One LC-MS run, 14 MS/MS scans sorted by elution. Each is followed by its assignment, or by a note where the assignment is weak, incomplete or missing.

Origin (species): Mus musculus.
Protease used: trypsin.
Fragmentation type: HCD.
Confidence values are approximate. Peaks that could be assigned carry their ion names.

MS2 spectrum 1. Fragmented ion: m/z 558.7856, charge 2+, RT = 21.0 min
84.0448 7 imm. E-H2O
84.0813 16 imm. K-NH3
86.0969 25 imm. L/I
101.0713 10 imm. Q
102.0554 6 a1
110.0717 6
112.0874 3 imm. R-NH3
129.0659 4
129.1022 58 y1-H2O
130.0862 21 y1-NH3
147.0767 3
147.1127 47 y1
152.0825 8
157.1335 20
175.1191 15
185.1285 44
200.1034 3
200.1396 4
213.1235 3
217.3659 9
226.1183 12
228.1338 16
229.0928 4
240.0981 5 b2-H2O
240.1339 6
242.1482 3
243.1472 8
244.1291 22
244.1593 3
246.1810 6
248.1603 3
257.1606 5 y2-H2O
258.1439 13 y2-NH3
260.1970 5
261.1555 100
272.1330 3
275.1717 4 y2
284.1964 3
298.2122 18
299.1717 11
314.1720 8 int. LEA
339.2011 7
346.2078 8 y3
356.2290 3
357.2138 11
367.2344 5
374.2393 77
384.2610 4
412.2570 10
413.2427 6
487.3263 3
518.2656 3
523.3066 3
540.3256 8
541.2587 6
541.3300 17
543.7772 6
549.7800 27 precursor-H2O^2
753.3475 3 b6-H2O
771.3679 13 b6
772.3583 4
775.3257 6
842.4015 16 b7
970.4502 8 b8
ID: [Acetyl]-SQDRLEAQK
Confidence: 0.40

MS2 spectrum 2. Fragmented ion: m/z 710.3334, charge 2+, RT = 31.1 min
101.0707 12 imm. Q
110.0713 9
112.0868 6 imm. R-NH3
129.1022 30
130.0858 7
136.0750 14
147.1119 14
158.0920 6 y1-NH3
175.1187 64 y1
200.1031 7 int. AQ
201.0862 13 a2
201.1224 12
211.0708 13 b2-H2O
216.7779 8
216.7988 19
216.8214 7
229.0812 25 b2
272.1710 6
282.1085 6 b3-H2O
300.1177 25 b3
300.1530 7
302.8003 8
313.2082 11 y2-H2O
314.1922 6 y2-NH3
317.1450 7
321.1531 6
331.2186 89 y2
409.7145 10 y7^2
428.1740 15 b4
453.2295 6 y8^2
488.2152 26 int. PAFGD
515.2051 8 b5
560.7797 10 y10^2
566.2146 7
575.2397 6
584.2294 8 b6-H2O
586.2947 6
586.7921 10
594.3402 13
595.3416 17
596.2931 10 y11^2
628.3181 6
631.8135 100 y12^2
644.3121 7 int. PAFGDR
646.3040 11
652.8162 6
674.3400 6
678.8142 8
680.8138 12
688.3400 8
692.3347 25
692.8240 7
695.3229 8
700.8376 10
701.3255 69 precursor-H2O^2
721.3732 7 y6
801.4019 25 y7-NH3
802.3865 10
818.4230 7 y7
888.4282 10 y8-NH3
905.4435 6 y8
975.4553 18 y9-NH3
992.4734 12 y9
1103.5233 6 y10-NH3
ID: [Acetyl]-DAAQSSPAFGDRR
Confidence: 0.85
Theoretical neutral mass: 1418.6539 Da | Precursor mass error: -1.1 ppm | Protein's organism: Mus musculus

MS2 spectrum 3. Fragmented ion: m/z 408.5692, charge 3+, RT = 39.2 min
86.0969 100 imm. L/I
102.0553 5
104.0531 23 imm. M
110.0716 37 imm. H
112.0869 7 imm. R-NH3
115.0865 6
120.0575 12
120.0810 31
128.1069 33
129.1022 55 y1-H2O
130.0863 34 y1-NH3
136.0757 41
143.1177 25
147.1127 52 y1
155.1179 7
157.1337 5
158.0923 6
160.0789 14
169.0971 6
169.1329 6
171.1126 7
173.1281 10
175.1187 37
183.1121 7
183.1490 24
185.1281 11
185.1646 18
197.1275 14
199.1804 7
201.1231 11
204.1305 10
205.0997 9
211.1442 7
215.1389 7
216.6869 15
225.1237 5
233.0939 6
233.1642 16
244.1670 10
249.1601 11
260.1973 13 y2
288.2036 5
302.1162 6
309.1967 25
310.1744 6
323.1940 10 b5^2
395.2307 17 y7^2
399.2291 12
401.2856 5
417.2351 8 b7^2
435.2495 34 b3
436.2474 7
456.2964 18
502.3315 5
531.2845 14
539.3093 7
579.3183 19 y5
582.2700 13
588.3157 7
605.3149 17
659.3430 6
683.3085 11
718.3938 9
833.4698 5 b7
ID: [Acetyl]-RVHPISTMIK
Confidence: 0.75

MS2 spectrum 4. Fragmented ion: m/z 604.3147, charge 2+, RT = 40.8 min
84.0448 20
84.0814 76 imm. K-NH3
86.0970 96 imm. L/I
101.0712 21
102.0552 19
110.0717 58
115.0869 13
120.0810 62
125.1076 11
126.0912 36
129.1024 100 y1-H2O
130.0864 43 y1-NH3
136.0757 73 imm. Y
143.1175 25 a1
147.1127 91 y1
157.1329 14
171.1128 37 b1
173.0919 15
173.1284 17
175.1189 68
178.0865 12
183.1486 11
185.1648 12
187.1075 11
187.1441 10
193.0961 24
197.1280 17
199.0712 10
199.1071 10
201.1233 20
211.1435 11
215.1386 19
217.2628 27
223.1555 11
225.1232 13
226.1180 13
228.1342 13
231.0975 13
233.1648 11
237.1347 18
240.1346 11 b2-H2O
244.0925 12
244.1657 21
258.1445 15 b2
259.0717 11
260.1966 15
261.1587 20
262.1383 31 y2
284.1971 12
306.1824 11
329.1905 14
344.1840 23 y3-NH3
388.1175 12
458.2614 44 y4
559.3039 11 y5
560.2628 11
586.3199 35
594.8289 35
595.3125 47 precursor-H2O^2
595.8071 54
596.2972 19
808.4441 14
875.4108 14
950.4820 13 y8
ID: [Acetyl]-KSYDLTPVDK
Confidence: 0.80
Alternative assignments: K[Acetyl]SYDLTPVDK 0.10
The peaks do not settle the modification site.
Protein's organism: Mus musculus

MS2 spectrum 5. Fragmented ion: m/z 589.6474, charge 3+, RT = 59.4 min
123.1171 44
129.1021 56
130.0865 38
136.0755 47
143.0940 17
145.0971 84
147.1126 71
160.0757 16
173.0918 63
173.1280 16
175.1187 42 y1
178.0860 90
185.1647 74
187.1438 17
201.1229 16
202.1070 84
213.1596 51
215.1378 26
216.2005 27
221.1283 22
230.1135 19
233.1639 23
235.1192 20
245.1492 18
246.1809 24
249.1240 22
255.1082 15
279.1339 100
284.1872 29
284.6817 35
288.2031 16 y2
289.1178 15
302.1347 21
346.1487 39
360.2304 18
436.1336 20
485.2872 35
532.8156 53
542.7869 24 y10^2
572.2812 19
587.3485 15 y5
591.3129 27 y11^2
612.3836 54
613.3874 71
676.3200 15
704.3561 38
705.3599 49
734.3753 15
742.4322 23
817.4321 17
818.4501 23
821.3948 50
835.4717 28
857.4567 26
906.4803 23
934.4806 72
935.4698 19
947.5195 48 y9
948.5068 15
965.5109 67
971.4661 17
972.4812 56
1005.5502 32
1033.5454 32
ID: EETILPHSSSVAEVLR
Confidence: 0.80

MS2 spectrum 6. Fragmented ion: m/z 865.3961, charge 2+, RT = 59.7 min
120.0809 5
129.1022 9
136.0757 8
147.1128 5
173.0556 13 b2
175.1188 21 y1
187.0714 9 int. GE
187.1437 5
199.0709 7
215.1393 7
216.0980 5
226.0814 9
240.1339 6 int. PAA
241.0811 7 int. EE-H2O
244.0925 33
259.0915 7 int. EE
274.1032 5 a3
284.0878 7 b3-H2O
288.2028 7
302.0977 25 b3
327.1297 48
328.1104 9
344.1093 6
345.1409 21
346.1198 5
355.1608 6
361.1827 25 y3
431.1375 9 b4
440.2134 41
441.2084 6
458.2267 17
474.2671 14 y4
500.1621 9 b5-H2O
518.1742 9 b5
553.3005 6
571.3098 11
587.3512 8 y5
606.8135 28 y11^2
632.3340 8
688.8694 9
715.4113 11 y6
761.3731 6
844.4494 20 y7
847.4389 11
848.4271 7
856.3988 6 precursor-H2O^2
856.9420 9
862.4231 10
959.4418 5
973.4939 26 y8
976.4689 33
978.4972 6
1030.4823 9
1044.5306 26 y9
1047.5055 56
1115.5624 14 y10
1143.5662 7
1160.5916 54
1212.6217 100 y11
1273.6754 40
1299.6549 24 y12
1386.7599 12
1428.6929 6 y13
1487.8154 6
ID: DGEESPAAEEQLLGER
Confidence: 0.99
Theoretical neutral mass: 1728.7802 Da | Precursor mass error: -1.5 ppm | Protein's organism: Mus musculus

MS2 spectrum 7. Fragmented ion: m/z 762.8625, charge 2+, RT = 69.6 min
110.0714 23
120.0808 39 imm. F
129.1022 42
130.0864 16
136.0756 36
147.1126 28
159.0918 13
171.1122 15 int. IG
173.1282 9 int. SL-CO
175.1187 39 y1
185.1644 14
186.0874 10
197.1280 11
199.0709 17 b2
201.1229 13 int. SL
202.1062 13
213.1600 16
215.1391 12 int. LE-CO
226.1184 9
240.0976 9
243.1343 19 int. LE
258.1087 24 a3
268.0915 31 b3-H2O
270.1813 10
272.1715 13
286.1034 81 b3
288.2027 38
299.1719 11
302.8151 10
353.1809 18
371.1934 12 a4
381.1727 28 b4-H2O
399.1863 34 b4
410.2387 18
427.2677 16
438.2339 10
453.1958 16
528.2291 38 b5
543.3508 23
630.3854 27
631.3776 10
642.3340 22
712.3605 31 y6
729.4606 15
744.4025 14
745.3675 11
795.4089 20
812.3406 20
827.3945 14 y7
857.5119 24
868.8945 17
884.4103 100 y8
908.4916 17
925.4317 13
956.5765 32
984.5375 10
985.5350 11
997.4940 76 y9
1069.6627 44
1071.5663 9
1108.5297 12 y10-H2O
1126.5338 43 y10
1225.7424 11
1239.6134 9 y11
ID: [Delta:H(2)C(2)]-DGSLEIGDTTTFSR
Confidence: 0.85
Theoretical neutral mass: 1523.7104 Da | Precursor mass error: +0.1 ppm

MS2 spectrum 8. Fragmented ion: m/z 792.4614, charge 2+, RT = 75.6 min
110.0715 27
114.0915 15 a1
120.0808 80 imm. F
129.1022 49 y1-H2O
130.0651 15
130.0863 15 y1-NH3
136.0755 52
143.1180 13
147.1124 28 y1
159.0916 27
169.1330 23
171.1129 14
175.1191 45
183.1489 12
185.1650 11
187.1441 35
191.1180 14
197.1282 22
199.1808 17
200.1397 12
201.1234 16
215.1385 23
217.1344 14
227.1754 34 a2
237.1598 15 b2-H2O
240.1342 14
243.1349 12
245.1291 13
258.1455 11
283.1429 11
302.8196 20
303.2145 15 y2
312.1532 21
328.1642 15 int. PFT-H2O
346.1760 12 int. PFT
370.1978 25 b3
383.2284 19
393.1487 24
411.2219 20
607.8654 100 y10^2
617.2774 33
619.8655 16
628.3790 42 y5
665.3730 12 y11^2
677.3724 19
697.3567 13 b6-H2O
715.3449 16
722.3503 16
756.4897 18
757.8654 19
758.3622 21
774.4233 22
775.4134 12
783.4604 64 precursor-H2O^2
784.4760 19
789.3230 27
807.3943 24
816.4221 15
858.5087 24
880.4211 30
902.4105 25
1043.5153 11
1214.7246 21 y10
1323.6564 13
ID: [Acetyl]-VLDPFTIKPLDRK
Confidence: 0.40

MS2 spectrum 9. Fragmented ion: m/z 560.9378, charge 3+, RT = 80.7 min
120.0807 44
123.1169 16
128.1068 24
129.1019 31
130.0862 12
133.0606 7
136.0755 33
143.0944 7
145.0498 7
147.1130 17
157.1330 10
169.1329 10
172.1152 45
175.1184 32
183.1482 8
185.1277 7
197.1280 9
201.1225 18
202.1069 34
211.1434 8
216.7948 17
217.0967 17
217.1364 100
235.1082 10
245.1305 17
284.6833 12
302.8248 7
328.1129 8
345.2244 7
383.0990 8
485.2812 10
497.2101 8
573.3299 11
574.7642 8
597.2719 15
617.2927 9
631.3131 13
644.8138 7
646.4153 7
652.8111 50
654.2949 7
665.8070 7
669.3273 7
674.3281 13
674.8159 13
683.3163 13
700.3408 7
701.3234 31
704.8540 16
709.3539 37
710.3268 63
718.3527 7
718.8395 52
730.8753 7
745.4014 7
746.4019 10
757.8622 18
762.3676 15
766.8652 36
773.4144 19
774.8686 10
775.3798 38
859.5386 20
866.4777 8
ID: not identified

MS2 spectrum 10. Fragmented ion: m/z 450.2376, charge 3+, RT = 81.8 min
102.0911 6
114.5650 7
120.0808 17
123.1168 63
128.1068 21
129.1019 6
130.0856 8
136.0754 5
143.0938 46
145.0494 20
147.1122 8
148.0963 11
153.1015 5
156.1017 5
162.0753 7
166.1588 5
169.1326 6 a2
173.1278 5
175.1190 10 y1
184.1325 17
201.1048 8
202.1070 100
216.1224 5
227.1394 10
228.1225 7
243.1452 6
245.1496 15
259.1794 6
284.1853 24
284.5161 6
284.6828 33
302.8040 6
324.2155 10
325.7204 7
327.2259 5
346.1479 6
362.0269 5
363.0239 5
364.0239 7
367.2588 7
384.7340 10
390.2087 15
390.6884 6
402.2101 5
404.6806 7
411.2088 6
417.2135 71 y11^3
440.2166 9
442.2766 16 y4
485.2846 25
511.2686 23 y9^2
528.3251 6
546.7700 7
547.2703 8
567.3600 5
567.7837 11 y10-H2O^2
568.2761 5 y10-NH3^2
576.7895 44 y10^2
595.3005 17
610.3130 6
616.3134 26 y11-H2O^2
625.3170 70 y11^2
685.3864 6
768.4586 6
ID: VPMLELSVPGIR and a calcium ion in place of two protons (+37.947 Da), position not fixed by the fragments
Confidence: 0.40

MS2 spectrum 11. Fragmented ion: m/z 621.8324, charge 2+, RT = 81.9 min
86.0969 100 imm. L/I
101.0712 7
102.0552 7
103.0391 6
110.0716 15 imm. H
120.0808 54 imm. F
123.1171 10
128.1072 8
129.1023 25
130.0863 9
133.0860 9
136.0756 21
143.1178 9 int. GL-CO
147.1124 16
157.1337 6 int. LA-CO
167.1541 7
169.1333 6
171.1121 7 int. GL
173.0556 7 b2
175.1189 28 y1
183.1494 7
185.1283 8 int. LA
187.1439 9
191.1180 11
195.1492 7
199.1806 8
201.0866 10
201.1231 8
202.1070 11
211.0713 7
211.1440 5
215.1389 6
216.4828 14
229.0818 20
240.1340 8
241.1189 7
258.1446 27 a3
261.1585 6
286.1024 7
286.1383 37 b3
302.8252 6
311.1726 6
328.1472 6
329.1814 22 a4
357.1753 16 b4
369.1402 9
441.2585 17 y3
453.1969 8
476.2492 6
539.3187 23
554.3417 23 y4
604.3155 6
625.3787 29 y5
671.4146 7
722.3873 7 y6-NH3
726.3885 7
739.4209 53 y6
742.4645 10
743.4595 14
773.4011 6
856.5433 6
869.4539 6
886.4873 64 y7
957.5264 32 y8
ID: DGLAFNALIH[Oxidation]R
Confidence: 0.75

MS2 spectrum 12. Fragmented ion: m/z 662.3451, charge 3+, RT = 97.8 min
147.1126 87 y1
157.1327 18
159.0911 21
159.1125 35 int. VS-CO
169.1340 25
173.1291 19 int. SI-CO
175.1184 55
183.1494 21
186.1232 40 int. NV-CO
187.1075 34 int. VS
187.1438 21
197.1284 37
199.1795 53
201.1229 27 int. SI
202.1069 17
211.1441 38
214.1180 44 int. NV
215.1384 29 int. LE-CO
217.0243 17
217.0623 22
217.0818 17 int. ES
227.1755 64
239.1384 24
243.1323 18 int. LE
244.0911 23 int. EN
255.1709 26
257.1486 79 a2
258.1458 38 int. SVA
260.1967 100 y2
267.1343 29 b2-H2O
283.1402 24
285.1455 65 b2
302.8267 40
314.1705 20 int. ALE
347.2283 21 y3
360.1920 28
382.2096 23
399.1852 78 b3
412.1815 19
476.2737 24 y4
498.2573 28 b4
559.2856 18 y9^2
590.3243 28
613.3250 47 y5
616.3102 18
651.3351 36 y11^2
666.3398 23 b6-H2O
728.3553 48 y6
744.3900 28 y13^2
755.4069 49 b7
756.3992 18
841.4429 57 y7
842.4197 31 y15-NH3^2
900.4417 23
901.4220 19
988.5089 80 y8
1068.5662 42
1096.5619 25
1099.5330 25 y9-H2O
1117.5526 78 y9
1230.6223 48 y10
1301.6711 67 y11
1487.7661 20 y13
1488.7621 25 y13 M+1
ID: [Acetyl]-LENVSVALEFLDHESIK
Confidence: 0.80

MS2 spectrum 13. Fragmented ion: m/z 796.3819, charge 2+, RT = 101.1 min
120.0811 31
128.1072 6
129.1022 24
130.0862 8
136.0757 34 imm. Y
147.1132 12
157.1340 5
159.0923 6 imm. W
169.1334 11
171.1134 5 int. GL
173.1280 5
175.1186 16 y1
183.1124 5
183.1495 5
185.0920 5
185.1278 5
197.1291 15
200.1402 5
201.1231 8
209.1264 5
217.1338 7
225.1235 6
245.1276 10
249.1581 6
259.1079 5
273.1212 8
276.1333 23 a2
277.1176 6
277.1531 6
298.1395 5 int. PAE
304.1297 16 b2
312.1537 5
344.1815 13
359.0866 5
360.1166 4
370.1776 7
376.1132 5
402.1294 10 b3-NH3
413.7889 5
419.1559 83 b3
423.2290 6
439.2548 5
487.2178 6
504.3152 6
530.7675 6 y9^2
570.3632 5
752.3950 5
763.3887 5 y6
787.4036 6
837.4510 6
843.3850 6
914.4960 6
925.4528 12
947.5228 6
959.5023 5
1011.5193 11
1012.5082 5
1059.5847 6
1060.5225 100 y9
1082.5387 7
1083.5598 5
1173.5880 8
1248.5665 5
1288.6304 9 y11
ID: [Delta:H(2)C(2)]-NYDIPAEMTGLWR
Confidence: 0.35

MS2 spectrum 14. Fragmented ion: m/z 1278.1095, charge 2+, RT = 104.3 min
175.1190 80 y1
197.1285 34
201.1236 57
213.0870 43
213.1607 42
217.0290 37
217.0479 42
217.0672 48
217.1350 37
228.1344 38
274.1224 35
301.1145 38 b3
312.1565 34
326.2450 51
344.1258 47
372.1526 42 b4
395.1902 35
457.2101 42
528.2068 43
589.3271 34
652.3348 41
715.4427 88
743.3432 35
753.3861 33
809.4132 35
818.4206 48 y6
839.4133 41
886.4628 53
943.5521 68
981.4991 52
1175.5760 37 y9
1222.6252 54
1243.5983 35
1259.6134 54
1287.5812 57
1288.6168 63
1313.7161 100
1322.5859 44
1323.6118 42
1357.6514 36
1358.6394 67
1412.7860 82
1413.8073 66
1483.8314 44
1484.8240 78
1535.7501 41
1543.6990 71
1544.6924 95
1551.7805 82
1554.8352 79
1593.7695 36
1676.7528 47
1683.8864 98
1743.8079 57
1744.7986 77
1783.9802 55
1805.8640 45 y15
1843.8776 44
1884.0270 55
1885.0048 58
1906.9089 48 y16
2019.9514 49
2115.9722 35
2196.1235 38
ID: GDQAYLTGDVLVM[Oxidation]DELGYLYFR with an M+1 precursor
Confidence: 0.80